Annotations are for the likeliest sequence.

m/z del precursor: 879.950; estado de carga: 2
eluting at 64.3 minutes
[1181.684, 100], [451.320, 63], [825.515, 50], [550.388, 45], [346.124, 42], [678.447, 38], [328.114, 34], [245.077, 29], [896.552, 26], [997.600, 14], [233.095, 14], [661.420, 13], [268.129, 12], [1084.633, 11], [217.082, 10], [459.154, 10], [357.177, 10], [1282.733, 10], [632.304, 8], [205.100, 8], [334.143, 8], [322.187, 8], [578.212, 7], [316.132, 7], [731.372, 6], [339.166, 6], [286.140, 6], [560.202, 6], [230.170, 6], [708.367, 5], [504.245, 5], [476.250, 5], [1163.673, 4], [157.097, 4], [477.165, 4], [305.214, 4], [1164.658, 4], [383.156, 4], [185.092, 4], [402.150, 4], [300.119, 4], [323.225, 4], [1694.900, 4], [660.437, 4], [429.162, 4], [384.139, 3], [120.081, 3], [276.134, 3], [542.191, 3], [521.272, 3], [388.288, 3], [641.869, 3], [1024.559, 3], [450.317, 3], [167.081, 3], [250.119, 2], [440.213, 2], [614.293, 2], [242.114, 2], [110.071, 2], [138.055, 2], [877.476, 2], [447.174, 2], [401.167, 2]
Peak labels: 451.320 = y1 +K[TMTpro], 550.388 = y2 +V, 678.447 = y3 +Q, 825.515 = y4 +F, 896.552 = y5 +A, 997.600 = y6 +T, 1084.633 = y7 +S, 1181.684 = y8 +P, 1282.733 = y9 +T, 641.869 = y9++, 245.077 = b2 +DE, 346.124 = b3 +T, 477.165 = b4 +M, 578.212 = b5 +T, 660.437 = y3-H2O, 661.420 = y3-NH3, 1163.673 = y8-H2O, 1164.658 = y8-NH3, 328.114 = b3-H2O, 459.154 = b4-H2O, 560.202 = b5-H2O, 217.082 = a2, 157.097 = int(PS-CO), 167.081 = int(PS-H2O), 185.092 = int(PS), 205.100 = int(TM-CO), 233.095 = int(TM), 268.129 = int(TPS-H2O), 276.134 = int(FQ), 286.140 = int(TPS), 316.132 = int(TMT-H2O), 334.143 = int(TMT), 357.177 = int(PSTA), 504.245 = int(PSTAF), 632.304 = int(PSTAFQ), 120.081 = F immonium, 305.214 = cleaved tag
Best hit: DETMTPSTAFQVK[TMTpro]
Estimated confidence: high
Modifications: a TMTpro tag on K13
Matched intensity: 87%
Protein: Contactin-1 (Cntn1, Q63198)
Protein positions: 773-785
Species: Rattus norvegicus
Observed mass: 1757.885 Da

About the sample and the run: Sample origin: Rattus norvegicus. Recorded for this sample: material: hippocampus; time: young adult (8 weeks old at start); tmt mix: ethanol gavage and water gavage rats; fraction: 17. Proteins were digested with trypsin. The instrument in this experiment was Q Exactive HF.